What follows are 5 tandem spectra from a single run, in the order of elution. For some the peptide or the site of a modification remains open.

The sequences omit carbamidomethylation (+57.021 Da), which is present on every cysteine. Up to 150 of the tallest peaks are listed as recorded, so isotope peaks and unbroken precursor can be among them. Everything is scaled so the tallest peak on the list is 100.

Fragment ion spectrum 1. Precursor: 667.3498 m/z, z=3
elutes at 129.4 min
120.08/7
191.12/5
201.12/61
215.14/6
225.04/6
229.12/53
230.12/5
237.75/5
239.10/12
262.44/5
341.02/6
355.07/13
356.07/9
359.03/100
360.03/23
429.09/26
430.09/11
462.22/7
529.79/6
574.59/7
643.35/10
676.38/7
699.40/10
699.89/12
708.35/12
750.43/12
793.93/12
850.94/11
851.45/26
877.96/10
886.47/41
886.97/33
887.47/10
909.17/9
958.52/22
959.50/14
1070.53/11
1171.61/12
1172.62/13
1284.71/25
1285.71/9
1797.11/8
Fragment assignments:
m/z 120.08: immonium F
m/z 201.12: a2
m/z 215.14: int(TL)
m/z 229.12: b2
m/z 230.12: b2 iso1
m/z 462.22: y4
m/z 699.40: y12²⁺
m/z 708.35: y6
m/z 850.94: y15²⁺
m/z 877.96: y16-NH3²⁺
m/z 886.47: y16²⁺
m/z 886.97: y16²⁺ iso1
m/z 887.47: y16²⁺ iso2
m/z 958.52: y8
m/z 1171.61: y10
m/z 1172.62: y10 iso1
m/z 1284.71: y11
m/z 1285.71: y11 iso1
Best candidate: VEAN(+0.98)STLLNVHIVFEGEK (confidence 80%) or VEANSTLLN(+0.98)VHIVFEGEK (confidence 5%)

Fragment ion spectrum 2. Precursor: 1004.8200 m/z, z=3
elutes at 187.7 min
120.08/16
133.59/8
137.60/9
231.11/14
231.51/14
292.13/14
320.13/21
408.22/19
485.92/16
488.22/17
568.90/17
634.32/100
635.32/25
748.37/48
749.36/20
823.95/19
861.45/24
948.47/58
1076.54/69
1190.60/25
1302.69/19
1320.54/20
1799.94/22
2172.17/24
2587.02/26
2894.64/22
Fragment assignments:
m/z 120.08: immonium F
m/z 292.13: a3
m/z 320.13: b3
m/z 408.22: y3
m/z 634.32: y5
m/z 635.32: y5 iso1
m/z 748.37: y6
m/z 861.45: y7
m/z 948.47: y8
m/z 1076.54: y9
m/z 1190.60: y19²⁺
m/z 1302.69: y11
Best candidate: GFDALQYQEHLDYEIIQSLNPEFNK via the M+1 peak (confidence 85%)
Chemical formula: C137H199N33O44
Order taken from the database: G1-D3, A4-Q6, Y7-E14, P21-E22, F23-K25

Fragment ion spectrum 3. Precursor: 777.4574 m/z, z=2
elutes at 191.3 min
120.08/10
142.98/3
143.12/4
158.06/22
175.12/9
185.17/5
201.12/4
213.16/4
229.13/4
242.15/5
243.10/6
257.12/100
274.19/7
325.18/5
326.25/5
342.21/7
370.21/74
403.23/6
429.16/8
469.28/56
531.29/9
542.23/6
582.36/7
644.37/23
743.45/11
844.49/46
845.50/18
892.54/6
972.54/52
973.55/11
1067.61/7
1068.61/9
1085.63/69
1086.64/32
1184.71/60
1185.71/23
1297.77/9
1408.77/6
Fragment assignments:
m/z 158.06: b1
m/z 175.12: y1
m/z 185.17: int(VI-CO)
m/z 201.12: int(TV)
m/z 213.16: int(VI)
m/z 229.13: a2
m/z 242.15: int(LQ)
m/z 257.12: b2
m/z 274.19: y2
m/z 342.21: a3
m/z 370.21: b3
m/z 403.23: y3
m/z 469.28: b4
m/z 531.29: y4
m/z 582.36: b5
m/z 644.37: y5
m/z 743.45: y6
m/z 844.49: y7
m/z 845.50: y7 iso1
m/z 892.54: b8-H2O
m/z 972.54: y8
m/z 973.55: y8 iso1
m/z 1067.61: y9-H2O
m/z 1068.61: y9-NH3
m/z 1085.63: y9
m/z 1086.64: y9 iso1
m/z 1184.71: y10
m/z 1185.71: y10 iso1
m/z 1297.77: y11
Best candidate: (+43.01)-NVIVLQTVLQEVR (confidence 99%)
Chemical formula: C68H120N20O21
Order taken from the database: none

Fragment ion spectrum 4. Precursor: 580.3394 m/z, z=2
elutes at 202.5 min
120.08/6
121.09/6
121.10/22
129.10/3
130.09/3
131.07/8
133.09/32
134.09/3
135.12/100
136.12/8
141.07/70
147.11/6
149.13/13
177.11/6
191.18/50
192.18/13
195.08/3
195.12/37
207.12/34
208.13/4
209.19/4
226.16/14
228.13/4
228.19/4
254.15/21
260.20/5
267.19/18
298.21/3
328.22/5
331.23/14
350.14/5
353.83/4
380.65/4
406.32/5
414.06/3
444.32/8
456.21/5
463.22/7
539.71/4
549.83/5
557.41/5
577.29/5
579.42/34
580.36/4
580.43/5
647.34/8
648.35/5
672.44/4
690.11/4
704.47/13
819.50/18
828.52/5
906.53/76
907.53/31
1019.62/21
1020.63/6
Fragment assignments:
m/z 120.08: immonium F
m/z 129.10: y1-H2O
m/z 130.09: y1-NH3
m/z 141.07: b1
m/z 147.11: y1
m/z 226.16: a2
m/z 254.15: b2
m/z 260.20: y2
m/z 298.21: int(ILA)
m/z 331.23: y3
m/z 350.14: int(SDF)
m/z 444.32: y4
m/z 456.21: b4
m/z 463.22: int(LSDF)
m/z 557.41: y5
m/z 704.47: y6
m/z 819.50: y7
m/z 906.53: y8
m/z 907.53: y8 iso1
m/z 1019.62: y9
m/z 1020.63: y9 iso1
Best candidate: (+43.01)-PLSDFILALK (confidence 99%)
Chemical formula: C55H90N12O15
Order taken from the database: none

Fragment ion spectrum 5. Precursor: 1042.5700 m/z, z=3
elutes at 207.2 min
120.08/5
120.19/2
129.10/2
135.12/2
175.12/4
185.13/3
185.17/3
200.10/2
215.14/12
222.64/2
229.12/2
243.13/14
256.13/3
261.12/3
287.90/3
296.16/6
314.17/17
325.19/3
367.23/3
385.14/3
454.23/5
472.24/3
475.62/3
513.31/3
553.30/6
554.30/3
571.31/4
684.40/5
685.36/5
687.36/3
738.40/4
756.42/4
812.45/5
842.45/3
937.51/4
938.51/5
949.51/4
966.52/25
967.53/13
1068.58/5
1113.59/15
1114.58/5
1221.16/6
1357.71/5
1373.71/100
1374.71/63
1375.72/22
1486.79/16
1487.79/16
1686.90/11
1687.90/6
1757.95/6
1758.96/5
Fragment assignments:
m/z 120.08: immonium F
m/z 175.12: y1
m/z 185.13: int(LA)
m/z 200.10: int(AQ)
m/z 215.14: a2
m/z 243.13: b2
m/z 261.12: int(PY)
m/z 296.16: b3-H2O
m/z 314.17: b3
m/z 553.30: b6-H2O
m/z 554.30: b6-H2O iso1
m/z 571.31: b6
m/z 684.40: b7
m/z 685.36: y5
m/z 687.36: y11²⁺
m/z 812.45: b9
m/z 949.51: y8-NH3
m/z 966.52: y8
m/z 967.53: y8 iso1
m/z 1113.59: y9
m/z 1221.16: y23²⁺
m/z 1373.71: y11
m/z 1374.71: y11 iso1
m/z 1375.72: y11 iso2
m/z 1486.79: y12
m/z 1487.79: y12 iso1
m/z 1686.90: y14
m/z 1687.90: y14 iso1
m/z 1757.95: y15
m/z 1758.96: y15 iso1
Best candidate: ELAVSALGAIATAAQASLLPYFPAIMEHLR via the M+1 peak (confidence 90%)
Chemical formula: C143H230N36O40S
Order taken from the database: E1-L2, V4-A6, G8-A9, I10-Q15, S17-L18, P20-Y21, P23-I25, M26-L29

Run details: Sample organism: Homo sapiens. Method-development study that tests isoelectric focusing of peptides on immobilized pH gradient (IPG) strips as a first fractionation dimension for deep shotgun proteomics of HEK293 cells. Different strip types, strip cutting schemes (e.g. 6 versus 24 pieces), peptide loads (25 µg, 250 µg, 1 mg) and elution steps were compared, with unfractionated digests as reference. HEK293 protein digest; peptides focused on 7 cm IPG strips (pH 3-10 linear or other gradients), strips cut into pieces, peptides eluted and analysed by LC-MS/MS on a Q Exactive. Recorded for this sample: run type: fraction series; strain: HEK293; material: cells; dose: 250 µg peptide; fraction: 01. Proteins were digested with trypsin. How were the ions fragmented? By HCD.